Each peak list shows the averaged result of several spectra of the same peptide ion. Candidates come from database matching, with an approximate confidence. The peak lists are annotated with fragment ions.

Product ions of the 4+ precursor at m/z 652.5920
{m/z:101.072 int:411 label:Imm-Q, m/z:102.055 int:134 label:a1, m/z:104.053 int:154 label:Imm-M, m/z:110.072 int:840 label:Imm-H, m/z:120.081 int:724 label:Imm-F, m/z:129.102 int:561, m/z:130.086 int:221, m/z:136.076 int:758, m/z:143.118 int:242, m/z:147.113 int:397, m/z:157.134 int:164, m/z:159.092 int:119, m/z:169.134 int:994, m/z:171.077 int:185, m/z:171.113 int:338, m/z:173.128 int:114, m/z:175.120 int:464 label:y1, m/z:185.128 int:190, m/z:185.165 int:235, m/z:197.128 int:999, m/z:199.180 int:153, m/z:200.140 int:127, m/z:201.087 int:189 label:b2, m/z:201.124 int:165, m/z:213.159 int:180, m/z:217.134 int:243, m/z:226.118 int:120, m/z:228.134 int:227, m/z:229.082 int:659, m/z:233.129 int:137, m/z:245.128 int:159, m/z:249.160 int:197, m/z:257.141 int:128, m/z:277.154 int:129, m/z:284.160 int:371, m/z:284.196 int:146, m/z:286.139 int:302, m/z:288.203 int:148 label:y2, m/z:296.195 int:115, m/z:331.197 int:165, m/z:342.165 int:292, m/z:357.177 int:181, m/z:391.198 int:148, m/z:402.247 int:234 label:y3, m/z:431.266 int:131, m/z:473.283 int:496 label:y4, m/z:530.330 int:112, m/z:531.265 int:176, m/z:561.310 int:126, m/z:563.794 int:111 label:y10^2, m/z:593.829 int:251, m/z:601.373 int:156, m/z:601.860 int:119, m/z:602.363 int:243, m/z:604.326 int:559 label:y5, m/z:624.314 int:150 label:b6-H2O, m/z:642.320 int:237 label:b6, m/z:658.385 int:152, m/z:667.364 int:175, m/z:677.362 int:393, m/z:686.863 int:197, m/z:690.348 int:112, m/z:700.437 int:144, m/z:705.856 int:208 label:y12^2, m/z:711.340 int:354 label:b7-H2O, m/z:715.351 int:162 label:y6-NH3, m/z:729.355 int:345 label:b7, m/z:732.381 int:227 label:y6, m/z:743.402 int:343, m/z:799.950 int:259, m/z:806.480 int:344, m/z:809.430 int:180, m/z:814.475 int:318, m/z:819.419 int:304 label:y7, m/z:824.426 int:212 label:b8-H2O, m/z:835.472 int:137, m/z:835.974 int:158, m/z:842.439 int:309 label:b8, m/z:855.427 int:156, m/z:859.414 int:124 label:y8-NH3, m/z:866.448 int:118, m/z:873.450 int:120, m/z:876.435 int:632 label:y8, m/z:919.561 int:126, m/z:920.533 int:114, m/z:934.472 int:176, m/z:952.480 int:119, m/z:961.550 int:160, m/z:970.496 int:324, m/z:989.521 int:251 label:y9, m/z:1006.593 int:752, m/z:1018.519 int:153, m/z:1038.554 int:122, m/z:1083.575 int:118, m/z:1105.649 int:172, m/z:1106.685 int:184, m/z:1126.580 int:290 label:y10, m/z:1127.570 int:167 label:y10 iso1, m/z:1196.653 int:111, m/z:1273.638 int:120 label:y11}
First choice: EAGRLDSLQ[Deamidated]LLHFHLGSQMANIR
Confidence: very high
Elemental formula: C113H183N35O34S
Bonds covered: 16 of 22
Source protein: Biosynthetic arginine decarboxylase (speA, P21170)
Residues: 259-281
Organism: Escherichia coli

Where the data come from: Sample source (organism): Escherichia coli. Spectra were acquired by HCD fragmentation.